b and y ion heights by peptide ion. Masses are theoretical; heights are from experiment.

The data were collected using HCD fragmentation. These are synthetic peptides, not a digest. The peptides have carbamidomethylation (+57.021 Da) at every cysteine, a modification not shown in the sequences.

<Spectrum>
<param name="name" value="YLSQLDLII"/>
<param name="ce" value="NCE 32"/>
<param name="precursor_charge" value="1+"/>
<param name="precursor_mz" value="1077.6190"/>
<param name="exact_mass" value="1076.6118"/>
<mzs>277.155 364.187 492.245 605.329 720.356 833.440 946.524</mzs>
<intensities>100 27 48 44 89 38 10</intensities>
<assignment>"b2" "b3" "b4" "b5" "b6" "b7" "b8"</assignment>
</Spectrum>

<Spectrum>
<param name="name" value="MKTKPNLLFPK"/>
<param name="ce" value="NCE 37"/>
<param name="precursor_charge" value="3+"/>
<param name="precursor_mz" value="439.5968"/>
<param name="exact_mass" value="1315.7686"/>
<mzs>147.113 244.166 260.143 361.190 391.234 407.236 414.753 463.778 478.800 489.285 504.318 537.312 586.338 593.371 617.402 700.381 731.445 813.465 828.498 926.549 956.593 1057.641</mzs>
<intensities>29 100 8 4 32 3 7 2 4 3 8 2 8 2 5 3 7 6 37 4 3 2</intensities>
<assignment>"y1" "y2" "b2" "b3" "y3" "b7(2+)" "y7(2+)" "b8(2+)" "y8(2+)" "b4" "y4" "b9(2+)" "b5" "y10(2+)" "y5" "b6" "y6" "b7" "y7" "b8" "y8" "y9"</assignment>
</Spectrum>

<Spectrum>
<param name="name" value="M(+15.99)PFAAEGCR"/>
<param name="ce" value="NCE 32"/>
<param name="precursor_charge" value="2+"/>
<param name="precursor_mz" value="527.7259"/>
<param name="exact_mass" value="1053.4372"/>
<mzs>175.119 245.095 296.629 335.150 392.164 405.682 454.208 463.201 521.214 534.238 592.251 663.288 810.356 907.409</mzs>
<intensities>8 23 2 3 47 2 29 8 30 2 79 100 66 36</intensities>
<assignment>"y1" "b2" "y5(2+)" "y2" "b3" "y7(2+)" "y8(2+)" "b4" "y4" "b5" "y5" "y6" "y7" "y8"</assignment>
</Spectrum>

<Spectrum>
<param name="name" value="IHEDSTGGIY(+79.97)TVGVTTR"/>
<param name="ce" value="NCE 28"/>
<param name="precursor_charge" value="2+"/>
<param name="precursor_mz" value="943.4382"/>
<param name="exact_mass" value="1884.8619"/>
<mzs>251.150 377.214 380.193 495.220 533.304 582.252 632.373 683.299 886.896 910.427 976.450 1146.555 1203.577 1304.625 1353.572 1391.657 1506.684 1509.662 1635.726</mzs>
<intensities>75 21 42 27 27 6 7 11 100 9 23 32 53 30 10 29 48 18 41</intensities>
<assignment>"b2" "y3" "b3" "b4" "y5" "b5" "y6" "b6" "y16(2+)" "b9" "y8" "y10" "y11" "y12" "b12" "y13" "y14" "b14" "y15"</assignment>
</Spectrum>

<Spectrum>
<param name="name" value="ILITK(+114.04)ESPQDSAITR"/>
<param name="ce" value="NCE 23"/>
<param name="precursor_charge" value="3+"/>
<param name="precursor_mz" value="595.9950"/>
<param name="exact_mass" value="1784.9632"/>
<mzs>227.175 276.167 340.259 389.251 441.307 444.233 460.288 487.749 547.320 552.270 562.819 662.347 673.339 683.445 723.863 780.405 790.405 812.488 836.947 887.458 899.520 974.490 1103.533</mzs>
<intensities>38 3 5 3 2 17 3 5 6 2 1 8 18 2 52 100 2 2 16 8 4 5 4</intensities>
<assignment>"b2" "y2" "b3" "y3" "b4" "y8(2+)" "y4" "y9(2+)" "y5" "y10(2+)" "b9(2+)" "y6" "y11(2+)" "b5" "y12(2+)" "y13(2+)" "y7" "b6" "y14(2+)" "y8" "b7" "y9" "y10"</assignment>
</Spectrum>

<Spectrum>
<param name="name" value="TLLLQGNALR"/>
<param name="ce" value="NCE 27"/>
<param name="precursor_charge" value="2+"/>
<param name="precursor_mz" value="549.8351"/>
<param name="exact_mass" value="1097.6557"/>
<mzs>175.119 215.139 288.203 328.223 329.685 359.240 386.227 441.307 442.769 473.283 499.311 530.305 569.366 658.363 771.447 884.531</mzs>
<intensities>6 100 3 65 10 3 9 11 20 5 3 66 3 99 85 72</intensities>
<assignment>"y1" "b2" "y2" "b3" "y6(2+)" "y3" "y7(2+)" "b4" "y8(2+)" "y4" "y9(2+)" "y5" "b5" "y6" "y7" "y8"</assignment>
</Spectrum>

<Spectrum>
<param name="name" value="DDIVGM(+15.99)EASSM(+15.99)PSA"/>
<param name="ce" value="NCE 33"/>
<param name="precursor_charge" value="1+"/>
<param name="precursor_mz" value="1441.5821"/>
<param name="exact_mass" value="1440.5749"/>
<mzs>177.087 231.061 274.140 344.145 421.175 443.214 500.235 595.239 647.271 666.276 776.313 847.350 934.382</mzs>
<intensities>5 4 100 71 37 26 19 5 42 12 38 48 13</intensities>
<assignment>"y2" "b2" "y3" "b3" "y4" "b4" "b5" "y6" "b6" "y7" "b7" "b8" "b9"</assignment>
</Spectrum>

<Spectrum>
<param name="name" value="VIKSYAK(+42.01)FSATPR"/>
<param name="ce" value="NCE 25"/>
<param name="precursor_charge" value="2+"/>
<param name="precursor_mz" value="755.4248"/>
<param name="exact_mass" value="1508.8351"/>
<mzs>175.119 213.160 272.172 373.219 428.287 531.289 649.349 678.357 705.891 832.493 848.462 919.500 1066.593 1082.563 1169.595 1238.678 1297.690</mzs>
<intensities>2 4 12 8 11 4 100 13 11 10 11 23 2 16 54 3 17</intensities>
<assignment>"y1" "b2" "y2" "y3" "b4" "y5" "y11(2+)" "y6" "y12(2+)" "b7" "y7" "y8" "b9" "y9" "y10" "b11" "y11"</assignment>
</Spectrum>

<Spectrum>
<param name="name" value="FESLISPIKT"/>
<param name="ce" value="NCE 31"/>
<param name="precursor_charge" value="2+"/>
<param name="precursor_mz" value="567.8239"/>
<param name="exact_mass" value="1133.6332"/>
<mzs>120.066 248.160 277.118 364.150 458.297 477.234 545.329 658.413 771.497 858.529 987.572</mzs>
<intensities>10 79 73 31 100 15 71 40 19 96 21</intensities>
<assignment>"y1" "y2" "b2" "b3" "y4" "b4" "y5" "y6" "y7" "y8" "y9"</assignment>
</Spectrum>